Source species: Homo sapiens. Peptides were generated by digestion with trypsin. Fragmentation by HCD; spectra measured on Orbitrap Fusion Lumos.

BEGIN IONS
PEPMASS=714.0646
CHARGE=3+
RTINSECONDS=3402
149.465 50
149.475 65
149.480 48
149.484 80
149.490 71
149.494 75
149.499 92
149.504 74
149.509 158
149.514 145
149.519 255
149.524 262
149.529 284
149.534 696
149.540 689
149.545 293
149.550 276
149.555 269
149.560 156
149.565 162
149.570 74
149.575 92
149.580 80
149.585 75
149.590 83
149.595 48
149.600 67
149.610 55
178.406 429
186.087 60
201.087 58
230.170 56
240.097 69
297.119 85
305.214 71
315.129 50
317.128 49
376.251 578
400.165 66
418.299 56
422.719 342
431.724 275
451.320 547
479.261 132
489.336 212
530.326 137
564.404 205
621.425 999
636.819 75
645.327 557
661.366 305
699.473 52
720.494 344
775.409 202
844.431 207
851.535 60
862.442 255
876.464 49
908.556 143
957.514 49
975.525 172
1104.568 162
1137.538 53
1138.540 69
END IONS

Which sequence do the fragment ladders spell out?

Converting the precursor at m/z 714.0646 (3+) to neutral mass gives 2139.172 Da.

y series, C-terminal residue first, counted from water plus a proton (19.018):
y1 451.320: +432.302 = K(+304.21)
y2 564.404: +113.084 = L/I
y3 621.425: +57.021 = G
y4 720.494: +99.069 = V
y5 851.535: +131.041 = M
y6 908.556: +57.021 = G
From the final y ion to the whole peptide (MH+): 1231.62 = a gap that this step does not resolve

From a start of one proton (1.007), the b ions read from the N-terminal end:
b1 376.251: +375.244 = A with the terminal +304.21
b3 530.326: +154.075 = a gap, perhaps G + P
b4 661.366: +131.040 = M
b5 775.409: +114.043 = N
b6 862.442: +87.033 = S
b7 975.525: +113.083 = L/I
b8 1104.568: +129.043 = E

Across the two ladders, b 1104.568 to the complement of y 908.556: 128.06 = Q

So far the sequence reads [TMTpro]-A[gap 154.075]MNSLEQGMVGLK[TMTpro], with masses in place of the unread parts. L = Leu or Ile.

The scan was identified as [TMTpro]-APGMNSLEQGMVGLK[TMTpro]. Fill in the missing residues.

- PG: calculated 154.074, observed 154.075
Calculated mass 2139.168 Da; observed 2139.172 Da.

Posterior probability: 0.99
What each peak is: 297.119 = internal EQG-H2O, 305.214 = whole tag, 315.129 = internal EQG, 317.128 = internal QGM, 376.251 = b(1), 400.165 = internal PGMN, 451.320 = y(1), 530.326 = b(3), 564.404 = y(2), 621.425 = y(3), 661.366 = b(4), 720.494 = y(4), 775.409 = b(5), 844.431 = b(6)-H2O, 851.535 = y(5), 862.442 = b(6), 908.556 = y(6), 957.514 = b(7)-H2O, 975.525 = b(7), 1104.568 = b(8)